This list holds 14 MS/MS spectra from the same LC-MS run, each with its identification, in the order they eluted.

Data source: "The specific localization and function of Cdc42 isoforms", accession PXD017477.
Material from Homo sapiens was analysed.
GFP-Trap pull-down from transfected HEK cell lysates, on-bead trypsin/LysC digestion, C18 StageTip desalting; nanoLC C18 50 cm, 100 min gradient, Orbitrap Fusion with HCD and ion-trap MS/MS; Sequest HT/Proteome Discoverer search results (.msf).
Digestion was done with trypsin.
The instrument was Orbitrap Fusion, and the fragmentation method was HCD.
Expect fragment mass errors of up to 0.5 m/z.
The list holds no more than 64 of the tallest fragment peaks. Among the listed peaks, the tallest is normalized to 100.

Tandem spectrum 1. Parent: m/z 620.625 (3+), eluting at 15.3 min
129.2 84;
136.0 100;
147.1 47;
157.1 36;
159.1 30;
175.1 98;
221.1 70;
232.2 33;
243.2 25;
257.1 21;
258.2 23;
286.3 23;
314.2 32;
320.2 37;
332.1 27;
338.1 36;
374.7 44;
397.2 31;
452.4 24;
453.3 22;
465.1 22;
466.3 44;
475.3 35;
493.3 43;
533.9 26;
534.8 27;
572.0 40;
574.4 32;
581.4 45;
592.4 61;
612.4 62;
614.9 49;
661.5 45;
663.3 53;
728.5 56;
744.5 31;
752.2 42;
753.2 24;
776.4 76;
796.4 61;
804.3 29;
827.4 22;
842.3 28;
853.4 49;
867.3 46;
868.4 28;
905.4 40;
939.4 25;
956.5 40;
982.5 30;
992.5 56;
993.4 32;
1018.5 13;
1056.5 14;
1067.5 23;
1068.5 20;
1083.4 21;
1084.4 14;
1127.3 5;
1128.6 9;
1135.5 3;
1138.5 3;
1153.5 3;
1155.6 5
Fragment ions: 136.0 -> Y immonium | 157.1 -> y1-18 | 175.1 -> y1 | 286.3 -> y2-17 | 332.1 -> b6^2 | 338.1 -> b3-18 | 466.3 -> y3 | 493.3 -> b4 | 533.9 -> y8-18^2 | 581.4 -> y4 | 614.9 -> prec-18^3 | 663.3 -> b6 | 728.5 -> y5 | 776.4 -> b7 | 842.3 -> y6 | 956.5 -> y7 | 1018.5 -> b9 | 1067.5 -> y8-17
Sequence: DCHHLGIQNNFDYKR
Estimated confidence: high

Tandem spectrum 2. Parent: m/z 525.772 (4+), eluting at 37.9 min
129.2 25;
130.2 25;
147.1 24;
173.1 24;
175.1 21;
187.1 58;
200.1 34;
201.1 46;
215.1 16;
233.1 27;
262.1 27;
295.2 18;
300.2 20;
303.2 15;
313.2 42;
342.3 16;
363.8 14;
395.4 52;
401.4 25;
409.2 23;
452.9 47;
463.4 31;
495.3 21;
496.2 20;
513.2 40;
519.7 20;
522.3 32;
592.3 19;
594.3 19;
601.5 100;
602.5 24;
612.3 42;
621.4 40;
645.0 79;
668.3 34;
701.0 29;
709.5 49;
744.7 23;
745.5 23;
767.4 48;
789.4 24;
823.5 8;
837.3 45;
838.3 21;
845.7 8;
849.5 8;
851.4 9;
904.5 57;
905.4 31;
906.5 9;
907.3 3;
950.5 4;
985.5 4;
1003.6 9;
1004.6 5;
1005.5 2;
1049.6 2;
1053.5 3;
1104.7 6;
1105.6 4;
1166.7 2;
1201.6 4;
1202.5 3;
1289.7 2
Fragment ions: 175.1 -> y1 | 200.1 -> b2 | 295.2 -> b3-18 | 303.2 -> y2 | 313.2 -> b3 | 342.3 -> b7^2 | 401.4 -> y10^3 | 452.9 -> y7^2 | 495.3 -> b5-18 | 513.2 -> b5 | 592.3 -> y10-18^2 | 594.3 -> b6-18 | 601.5 -> y10^2 | 612.3 -> b6 | 645.0 -> y11^2 | 668.3 -> y5 | 709.5 -> y12^2 | 744.7 -> y13^2 | 767.4 -> y6 | 904.5 -> y7 | 905.4 -> y7 iso1 | 985.5 -> y8-18 | 1003.6 -> y8 | 1004.6 -> y8 iso1 | 1104.7 -> y9 | 1105.6 -> y9 iso1 | 1201.6 -> y10 | 1202.5 -> y10 iso1
Sequence: QALPCVAESPTVHVEVHQR
Estimated confidence: high

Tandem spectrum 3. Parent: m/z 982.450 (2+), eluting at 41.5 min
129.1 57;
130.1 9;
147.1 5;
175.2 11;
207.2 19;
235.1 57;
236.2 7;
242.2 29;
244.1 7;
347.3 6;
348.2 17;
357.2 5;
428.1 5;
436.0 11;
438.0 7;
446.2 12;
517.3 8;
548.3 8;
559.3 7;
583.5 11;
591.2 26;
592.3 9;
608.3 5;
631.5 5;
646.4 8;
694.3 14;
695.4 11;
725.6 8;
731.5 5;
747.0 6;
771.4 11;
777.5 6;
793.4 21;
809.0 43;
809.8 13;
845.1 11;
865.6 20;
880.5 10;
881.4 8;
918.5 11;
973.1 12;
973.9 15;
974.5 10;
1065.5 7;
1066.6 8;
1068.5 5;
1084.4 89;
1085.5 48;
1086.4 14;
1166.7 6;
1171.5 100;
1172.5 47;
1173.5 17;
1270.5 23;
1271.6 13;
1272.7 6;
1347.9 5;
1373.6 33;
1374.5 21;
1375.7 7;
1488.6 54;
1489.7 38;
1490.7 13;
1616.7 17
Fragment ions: 175.2 -> y1 | 207.2 -> a2 | 235.1 -> b2 | 244.1 -> y2-18 | 347.3 -> y3-18 | 348.2 -> b3 | 436.0 -> y4 | 591.2 -> b5 or y6-17 | 608.3 -> y6 | 694.3 -> b6 | 771.4 -> y7 | 793.4 -> b7 | 809.0 -> y15^2 | 865.6 -> y16^2 | 880.5 -> b8 | 1084.4 -> y10 | 1085.5 -> y10 iso1 | 1171.5 -> y11 | 1172.5 -> y11 iso1 | 1270.5 -> y12 | 1271.6 -> y12 iso1 | 1373.6 -> y13 | 1374.5 -> y13 iso1 | 1488.6 -> y14 | 1489.7 -> y14 iso1 | 1616.7 -> y15
Sequence: AYIKDCVSPSEYTAACSR
Estimated confidence: high

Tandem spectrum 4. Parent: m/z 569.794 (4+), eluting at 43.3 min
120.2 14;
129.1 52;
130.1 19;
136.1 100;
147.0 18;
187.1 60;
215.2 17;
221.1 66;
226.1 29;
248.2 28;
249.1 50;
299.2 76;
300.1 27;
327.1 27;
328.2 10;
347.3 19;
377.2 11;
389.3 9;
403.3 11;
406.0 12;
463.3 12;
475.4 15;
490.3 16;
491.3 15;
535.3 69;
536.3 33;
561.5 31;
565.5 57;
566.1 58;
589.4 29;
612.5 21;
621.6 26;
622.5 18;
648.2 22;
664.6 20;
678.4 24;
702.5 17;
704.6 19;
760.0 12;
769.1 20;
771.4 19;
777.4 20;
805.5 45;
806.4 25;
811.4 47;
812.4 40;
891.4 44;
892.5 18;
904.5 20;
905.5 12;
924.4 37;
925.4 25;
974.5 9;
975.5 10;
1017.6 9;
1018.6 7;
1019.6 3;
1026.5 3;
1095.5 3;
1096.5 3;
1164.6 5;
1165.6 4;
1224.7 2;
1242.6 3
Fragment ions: 120.2 -> F immonium | 129.1 -> y1-18 | 147.0 -> y1 | 248.2 -> y2 | 249.1 -> b2-17 | 347.3 -> y3 | 377.2 -> b3-17 | 389.3 -> y10^3 | 403.3 -> y7^2 | 475.4 -> y4 | 490.3 -> b4-18 | 565.5 -> prec-18^4 | 589.4 -> y5 | 702.5 -> y6 | 704.6 -> y12^2 | 760.0 -> y13-18^2 | 769.1 -> y13^2 | 805.5 -> y7 | 806.4 -> y7 iso1 | 904.5 -> y8 | 905.5 -> y8 iso1 | 1017.6 -> y9 | 1018.6 -> y9 iso1 | 1095.5 -> b9-17 | 1096.5 -> b9-17 iso1 | 1164.6 -> y10 | 1165.6 -> y10 iso1 | 1242.6 -> b10-17
Sequence: QHQNTMEDKFIVCLNKVTK
Estimated confidence: high

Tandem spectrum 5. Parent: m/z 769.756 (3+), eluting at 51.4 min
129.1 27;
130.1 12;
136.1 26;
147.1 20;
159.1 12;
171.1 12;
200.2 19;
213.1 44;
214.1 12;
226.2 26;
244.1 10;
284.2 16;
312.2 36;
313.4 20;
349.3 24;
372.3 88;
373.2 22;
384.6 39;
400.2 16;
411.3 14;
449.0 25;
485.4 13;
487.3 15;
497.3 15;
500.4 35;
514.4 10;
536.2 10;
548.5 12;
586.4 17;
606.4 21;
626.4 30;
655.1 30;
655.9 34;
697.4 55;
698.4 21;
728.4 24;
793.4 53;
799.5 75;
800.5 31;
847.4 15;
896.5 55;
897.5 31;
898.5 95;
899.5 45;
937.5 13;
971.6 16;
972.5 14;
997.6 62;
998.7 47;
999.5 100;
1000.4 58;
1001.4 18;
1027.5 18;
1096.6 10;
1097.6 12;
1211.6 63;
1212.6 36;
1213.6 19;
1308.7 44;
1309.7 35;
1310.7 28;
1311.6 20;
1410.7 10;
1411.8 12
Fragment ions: 129.1 -> a1 or y1-18 | 147.1 -> y1 | 244.1 -> y4^2 | 349.3 -> b6^2 | 372.3 -> y3 | 373.2 -> y3 iso1 | 384.6 -> b7^2 | 400.2 -> y7^2 | 449.0 -> b8^2 | 487.3 -> y4 | 497.3 -> b4 | 500.4 -> b9^2 | 606.4 -> b11^2 or y11^2 | 626.4 -> b5 | 655.1 -> y12^2 | 655.9 -> b12^2 | 697.4 -> b6 | 698.4 -> b6 iso1 | 728.4 -> y6 | 799.5 -> y7 | 800.5 -> y7 iso1 | 896.5 -> b8 | 897.5 -> b8 iso1 | 898.5 -> y8 | 899.5 -> y8 iso1 | 997.6 -> y9 | 998.7 -> y9 iso1 | 999.5 -> b9 | 1000.4 -> b9 iso1 | 1096.6 -> b10 or y10 | 1211.6 -> b11 or y11 | 1308.7 -> y12 | 1309.7 -> y12 iso1 | 1411.8 -> y13
Sequence: RVQIEAAQCPDVVVAQIDPKK
Estimated confidence: high

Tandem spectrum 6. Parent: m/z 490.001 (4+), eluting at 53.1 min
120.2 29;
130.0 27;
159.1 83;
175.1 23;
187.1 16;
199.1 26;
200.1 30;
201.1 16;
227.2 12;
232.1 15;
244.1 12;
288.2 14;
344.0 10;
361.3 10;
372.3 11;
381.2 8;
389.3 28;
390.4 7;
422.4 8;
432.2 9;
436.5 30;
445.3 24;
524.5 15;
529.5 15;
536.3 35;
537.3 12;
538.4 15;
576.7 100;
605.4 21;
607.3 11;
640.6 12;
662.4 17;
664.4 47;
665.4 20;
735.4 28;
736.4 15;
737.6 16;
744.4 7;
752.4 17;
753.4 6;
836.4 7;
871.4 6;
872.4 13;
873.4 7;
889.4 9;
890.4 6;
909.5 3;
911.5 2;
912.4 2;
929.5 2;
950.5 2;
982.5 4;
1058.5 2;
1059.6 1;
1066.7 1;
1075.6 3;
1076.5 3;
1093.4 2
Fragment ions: 120.2 -> F immonium | 159.1 -> W immonium | 175.1 -> y1 | 288.2 -> y2 | 381.2 -> b7^2 | 389.3 -> y3 | 390.4 -> y3 iso1 | 445.3 -> b8^2 | 529.5 -> b9-18^2 | 536.3 -> y4 | 537.3 -> y4 iso1 | 538.4 -> b9^2 | 607.3 -> y5 | 664.4 -> y6 | 665.4 -> y6 iso1 | 735.4 -> y7 | 736.4 -> y7 iso1 | 744.4 -> b7-17 | 871.4 -> b8-18 | 872.4 -> b8-17 | 873.4 -> b8-17 iso1 | 889.4 -> b8 | 890.4 -> b8 iso1 | 1058.5 -> b9-17 | 1059.6 -> b9-17 iso1 | 1075.6 -> b9
Sequence: QHSLHSAQWFAGAFTLR
Estimated confidence: very high

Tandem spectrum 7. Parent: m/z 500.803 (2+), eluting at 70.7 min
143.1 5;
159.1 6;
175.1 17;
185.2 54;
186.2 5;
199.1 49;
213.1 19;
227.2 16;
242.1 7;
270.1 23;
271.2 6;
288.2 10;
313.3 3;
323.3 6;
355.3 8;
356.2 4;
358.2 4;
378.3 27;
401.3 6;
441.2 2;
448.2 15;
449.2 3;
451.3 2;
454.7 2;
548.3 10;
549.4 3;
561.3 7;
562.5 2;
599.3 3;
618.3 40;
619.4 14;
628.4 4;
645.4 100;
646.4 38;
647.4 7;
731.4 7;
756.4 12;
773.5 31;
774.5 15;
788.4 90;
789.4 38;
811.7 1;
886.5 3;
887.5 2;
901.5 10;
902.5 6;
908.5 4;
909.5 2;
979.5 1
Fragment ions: 175.1 -> y1 | 185.2 -> a2 | 213.1 -> b2 | 242.1 -> a3 | 270.1 -> b3 | 288.2 -> y2 | 355.3 -> a4 | 448.2 -> y4 | 449.2 -> y4 iso1 | 451.3 -> y9^2 | 561.3 -> y5 | 562.5 -> y5 iso1 | 618.3 -> y6 | 619.4 -> y6 iso1 | 731.4 -> y7 | 788.4 -> y8 | 789.4 -> y8 iso1 | 901.5 -> y9 | 902.5 -> y9 iso1
Sequence: VLGLGLGCLR
Estimated confidence: high

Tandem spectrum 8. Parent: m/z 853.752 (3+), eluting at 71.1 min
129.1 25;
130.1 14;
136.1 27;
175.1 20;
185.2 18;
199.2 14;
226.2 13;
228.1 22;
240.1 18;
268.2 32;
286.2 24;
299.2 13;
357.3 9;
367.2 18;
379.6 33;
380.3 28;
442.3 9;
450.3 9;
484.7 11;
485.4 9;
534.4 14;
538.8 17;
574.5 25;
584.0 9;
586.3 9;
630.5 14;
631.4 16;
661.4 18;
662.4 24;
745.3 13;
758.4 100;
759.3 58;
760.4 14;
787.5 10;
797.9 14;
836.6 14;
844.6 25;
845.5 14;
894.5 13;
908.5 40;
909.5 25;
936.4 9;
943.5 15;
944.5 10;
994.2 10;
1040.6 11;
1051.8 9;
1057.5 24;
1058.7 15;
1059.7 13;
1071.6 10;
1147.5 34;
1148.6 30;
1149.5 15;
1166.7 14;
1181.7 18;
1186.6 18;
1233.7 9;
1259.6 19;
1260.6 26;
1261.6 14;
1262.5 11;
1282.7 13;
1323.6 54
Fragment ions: 136.1 -> Y immonium | 175.1 -> y1 | 185.2 -> b3^2 | 379.6 -> y6^2 | 450.3 -> y3 | 538.8 -> b10^2 | 574.5 -> b11^2 | 586.3 -> a6 | 661.4 -> y5 | 745.3 -> b7 | 758.4 -> y6 | 759.3 -> y6 iso1 | 908.5 -> b8 or y16^2 | 943.5 -> y8 | 944.5 -> y8 iso1 | 1057.5 -> y9 | 1147.5 -> b11 | 1148.6 -> b11 iso1 | 1186.6 -> y10 | 1260.6 -> b12 | 1261.6 -> b12 iso1 | 1282.7 -> y11-17
Sequence: DRPSSAMYPAAILENGQPPNFQR
Estimated confidence: very high

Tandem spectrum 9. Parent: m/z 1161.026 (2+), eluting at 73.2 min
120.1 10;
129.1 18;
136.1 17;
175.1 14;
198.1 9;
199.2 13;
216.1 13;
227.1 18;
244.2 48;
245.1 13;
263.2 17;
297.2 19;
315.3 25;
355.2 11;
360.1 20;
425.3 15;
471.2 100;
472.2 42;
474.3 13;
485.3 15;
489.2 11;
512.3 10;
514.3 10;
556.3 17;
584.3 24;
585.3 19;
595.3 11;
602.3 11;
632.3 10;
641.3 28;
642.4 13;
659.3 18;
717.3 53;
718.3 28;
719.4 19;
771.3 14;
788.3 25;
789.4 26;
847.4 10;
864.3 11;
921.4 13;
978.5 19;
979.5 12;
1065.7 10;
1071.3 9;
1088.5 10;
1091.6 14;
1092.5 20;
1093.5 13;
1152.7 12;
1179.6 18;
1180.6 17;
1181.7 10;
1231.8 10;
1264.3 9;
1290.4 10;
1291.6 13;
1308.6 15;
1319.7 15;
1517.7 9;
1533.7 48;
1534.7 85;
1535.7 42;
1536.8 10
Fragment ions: 120.1 -> F immonium | 129.1 -> y1-18 | 199.2 -> a2 | 227.1 -> b2 | 244.2 -> y2 | 297.2 -> y3-18 | 315.3 -> y3 | 471.2 -> b4-18 | 472.2 -> b4-18 iso1 | 489.2 -> b4 | 584.3 -> b5-18 | 602.3 -> b5 | 641.3 -> b6-18 | 642.4 -> b6-18 iso1 | 659.3 -> b6 | 717.3 -> y7 | 718.3 -> y7 iso1 | 788.3 -> b7 | 847.4 -> y8-17 | 864.3 -> y8 | 921.4 -> y9 | 978.5 -> y10 | 979.5 -> y10 iso1 | 1092.5 -> y11 | 1093.5 -> y11 iso1 | 1179.6 -> y12 | 1180.6 -> y12 iso1 | 1533.7 -> y15
Sequence: EPFDLGEPEQSNGGFPCTTAPK
Estimated confidence: high

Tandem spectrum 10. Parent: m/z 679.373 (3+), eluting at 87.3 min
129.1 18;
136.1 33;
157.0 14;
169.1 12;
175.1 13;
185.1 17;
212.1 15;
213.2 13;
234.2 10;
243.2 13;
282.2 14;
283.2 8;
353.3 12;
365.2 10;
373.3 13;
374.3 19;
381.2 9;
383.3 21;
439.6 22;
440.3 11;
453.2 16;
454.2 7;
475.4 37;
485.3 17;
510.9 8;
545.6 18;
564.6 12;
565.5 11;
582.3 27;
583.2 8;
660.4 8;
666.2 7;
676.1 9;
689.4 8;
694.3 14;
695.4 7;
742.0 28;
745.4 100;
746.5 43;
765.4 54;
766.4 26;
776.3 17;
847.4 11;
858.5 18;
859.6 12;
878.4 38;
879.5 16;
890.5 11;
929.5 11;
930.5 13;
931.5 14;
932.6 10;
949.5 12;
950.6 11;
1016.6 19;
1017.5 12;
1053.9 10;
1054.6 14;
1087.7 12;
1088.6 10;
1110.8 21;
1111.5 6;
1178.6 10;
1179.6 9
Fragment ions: 129.1 -> a1 or y1-18 | 136.1 -> Y immonium | 234.2 -> y2 | 365.2 -> y3 | 383.3 -> b7^2 | 475.4 -> b9^2 | 510.9 -> b10^2 | 666.2 -> a6 | 694.3 -> b6 | 695.4 -> b6 iso1 | 745.4 -> y7 | 746.5 -> y7 iso1 | 765.4 -> b7 | 766.4 -> b7 iso1 | 858.5 -> y8 | 859.6 -> y8 iso1 | 878.4 -> b8 | 879.5 -> b8 iso1 | 929.5 -> y9 | 931.5 -> b9-18 or y19-18^2 | 949.5 -> b9 | 1016.6 -> y10 | 1017.5 -> y10 iso1 | 1087.7 -> y11 | 1088.6 -> y11 iso1 | 1178.6 -> b12 | 1179.6 -> b12 iso1
Sequence: RYAICSALAASALPALVMSK
Estimated confidence: high

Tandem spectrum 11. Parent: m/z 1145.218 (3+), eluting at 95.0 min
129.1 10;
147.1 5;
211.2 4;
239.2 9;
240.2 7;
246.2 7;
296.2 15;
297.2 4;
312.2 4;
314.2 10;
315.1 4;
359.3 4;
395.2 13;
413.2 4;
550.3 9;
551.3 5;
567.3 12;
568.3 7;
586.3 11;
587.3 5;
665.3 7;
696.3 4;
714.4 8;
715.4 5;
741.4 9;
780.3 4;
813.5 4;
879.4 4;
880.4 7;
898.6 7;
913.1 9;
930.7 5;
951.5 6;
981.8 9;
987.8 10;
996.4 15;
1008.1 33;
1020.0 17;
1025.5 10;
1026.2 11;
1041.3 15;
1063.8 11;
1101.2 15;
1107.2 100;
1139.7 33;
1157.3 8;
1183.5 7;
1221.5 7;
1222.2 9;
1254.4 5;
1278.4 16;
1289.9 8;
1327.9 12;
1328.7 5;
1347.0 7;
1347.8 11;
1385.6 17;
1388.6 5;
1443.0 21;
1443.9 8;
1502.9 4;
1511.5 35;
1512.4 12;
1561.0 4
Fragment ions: 129.1 -> y1-18 | 147.1 -> y1 | 246.2 -> y2 | 296.2 -> b3-18 | 314.2 -> b3 | 359.3 -> y3 | 395.2 -> b4-18 | 413.2 -> b4 | 550.3 -> b5 | 665.3 -> b6 | 741.4 -> y7 | 780.3 -> b7 | 879.4 -> b8 | 913.1 -> y16^2 | 1008.1 -> y26^3 | 1026.2 -> b27^3 | 1063.8 -> b28^3 | 1107.2 -> y29^3 | 1157.3 -> y20^2 | 1221.5 -> y21^2 | 1278.4 -> y22^2 | 1327.9 -> y23^2 | 1347.0 -> b23^2 | 1385.6 -> y24^2 | 1443.0 -> y25^2 or b25-18^2 | 1511.5 -> y26^2 | 1561.0 -> y27^2
Sequence: DPTVHDDVLELEMDELNRHECMAPLTALVK
Estimated confidence: high

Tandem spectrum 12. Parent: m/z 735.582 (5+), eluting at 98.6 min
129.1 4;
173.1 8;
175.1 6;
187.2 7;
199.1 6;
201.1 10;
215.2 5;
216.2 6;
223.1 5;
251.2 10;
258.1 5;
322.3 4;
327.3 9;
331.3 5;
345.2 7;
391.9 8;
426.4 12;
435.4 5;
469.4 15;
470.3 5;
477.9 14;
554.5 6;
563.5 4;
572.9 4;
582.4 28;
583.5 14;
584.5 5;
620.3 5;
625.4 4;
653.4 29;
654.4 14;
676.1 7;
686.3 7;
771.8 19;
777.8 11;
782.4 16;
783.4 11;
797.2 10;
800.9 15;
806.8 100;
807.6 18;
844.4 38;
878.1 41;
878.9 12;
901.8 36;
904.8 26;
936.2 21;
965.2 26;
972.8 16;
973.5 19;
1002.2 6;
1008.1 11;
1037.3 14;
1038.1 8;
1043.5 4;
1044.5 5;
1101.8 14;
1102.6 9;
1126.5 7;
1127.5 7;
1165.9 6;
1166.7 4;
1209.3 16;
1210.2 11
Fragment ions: 175.1 -> y1 | 223.1 -> a2 | 251.2 -> b2 | 322.3 -> b3 | 327.3 -> b6^2 | 331.3 -> y2 | 391.9 -> b7^2 | 435.4 -> b8^2 | 469.4 -> b4 | 470.3 -> b4 iso1 | 572.9 -> b11^2 | 582.4 -> b5 | 583.5 -> b5 iso1 | 625.4 -> a6 | 653.4 -> b6 | 654.4 -> b6 iso1 | 676.1 -> y11^2 | 777.8 -> y19^3 | 782.4 -> b7 | 797.2 -> y13^2 | 806.8 -> y20^3 | 844.4 -> y21^3 | 878.1 -> y22^3 | 901.8 -> y23^3 | 904.8 -> y15^2 | 936.2 -> y24^3 | 965.2 -> y25^3 | 973.5 -> y16^2 | 1008.1 -> y26^3 | 1037.3 -> y17^2 | 1043.5 -> b10 | 1101.8 -> y18^2 | 1126.5 -> b11-18 | 1165.9 -> y19^2 | 1209.3 -> y20^2
Sequence: HLAFLAESCATLSQEQHSQELLAELLTHLERR
Estimated confidence: high

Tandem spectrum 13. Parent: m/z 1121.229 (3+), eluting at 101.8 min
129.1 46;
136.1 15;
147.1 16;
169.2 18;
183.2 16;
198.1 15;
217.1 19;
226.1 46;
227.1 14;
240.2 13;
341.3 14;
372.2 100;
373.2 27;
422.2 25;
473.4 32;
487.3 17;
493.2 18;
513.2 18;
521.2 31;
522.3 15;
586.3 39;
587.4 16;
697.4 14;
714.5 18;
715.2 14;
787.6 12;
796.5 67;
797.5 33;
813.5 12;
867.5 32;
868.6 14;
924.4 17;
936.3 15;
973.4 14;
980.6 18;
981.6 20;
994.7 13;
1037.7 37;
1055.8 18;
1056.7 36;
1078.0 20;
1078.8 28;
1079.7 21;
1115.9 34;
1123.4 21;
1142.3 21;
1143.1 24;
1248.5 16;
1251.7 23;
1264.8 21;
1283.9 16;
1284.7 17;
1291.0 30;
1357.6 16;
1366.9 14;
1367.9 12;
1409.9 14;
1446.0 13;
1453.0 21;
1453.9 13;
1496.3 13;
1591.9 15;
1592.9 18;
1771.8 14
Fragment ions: 129.1 -> y1-18 | 136.1 -> Y immonium | 147.1 -> y1 | 372.2 -> y3 | 373.2 -> y3 iso1 | 422.2 -> b3 | 473.4 -> y4 | 493.2 -> a4 | 521.2 -> b4 | 586.3 -> y5 | 587.4 -> y5 iso1 | 787.6 -> y15-18^2 | 796.5 -> y7 | 797.5 -> y7 iso1 | 867.5 -> y8 | 868.6 -> y8 iso1 | 980.6 -> y9 | 1055.8 -> b17^2 | 1079.7 -> y10 | 1142.3 -> b19^2 | 1248.5 -> b21^2 | 1251.7 -> y12 | 1283.9 -> b22^2 | 1357.6 -> y24^2 | 1366.9 -> y13 | 1367.9 -> y13 iso1 | 1591.9 -> y15 | 1592.9 -> y15 iso1
Sequence: [-17.0265]-QYFVQWCADRNFTKPQDGDVIAPLITPQK
Estimated confidence: high

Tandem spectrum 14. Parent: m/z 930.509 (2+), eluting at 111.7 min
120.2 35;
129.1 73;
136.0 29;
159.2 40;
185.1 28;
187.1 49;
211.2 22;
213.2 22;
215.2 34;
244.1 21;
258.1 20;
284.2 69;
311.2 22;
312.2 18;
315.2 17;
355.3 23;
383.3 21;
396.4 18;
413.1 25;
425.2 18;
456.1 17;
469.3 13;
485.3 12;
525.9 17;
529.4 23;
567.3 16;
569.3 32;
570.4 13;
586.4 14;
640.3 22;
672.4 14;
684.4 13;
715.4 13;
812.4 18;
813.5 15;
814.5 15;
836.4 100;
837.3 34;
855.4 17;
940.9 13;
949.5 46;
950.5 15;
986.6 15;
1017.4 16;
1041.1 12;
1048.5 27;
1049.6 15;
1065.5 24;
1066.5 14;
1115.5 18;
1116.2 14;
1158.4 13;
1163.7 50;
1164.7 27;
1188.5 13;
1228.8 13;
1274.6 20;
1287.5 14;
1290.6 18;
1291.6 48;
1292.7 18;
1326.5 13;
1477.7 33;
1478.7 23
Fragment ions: 129.1 -> y1-18 | 136.0 -> Y immonium | 159.2 -> W immonium | 284.2 -> b3 | 355.3 -> a4 | 383.3 -> b4 | 413.1 -> y3 | 569.3 -> b5 | 570.4 -> b5 iso1 | 640.3 -> y5 | 812.4 -> b7 | 836.4 -> y7 | 837.3 -> y7 iso1 | 949.5 -> y8 | 950.5 -> y8 iso1 | 1048.5 -> y9 | 1049.6 -> y9 iso1 | 1163.7 -> y10 | 1164.7 -> y10 iso1 | 1274.6 -> y11-17 | 1291.6 -> y11 | 1292.7 -> y11 iso1 | 1477.7 -> y12 | 1478.7 -> y12 iso1
Sequence: LGIVWQDVLPVNIYCK
Estimated confidence: high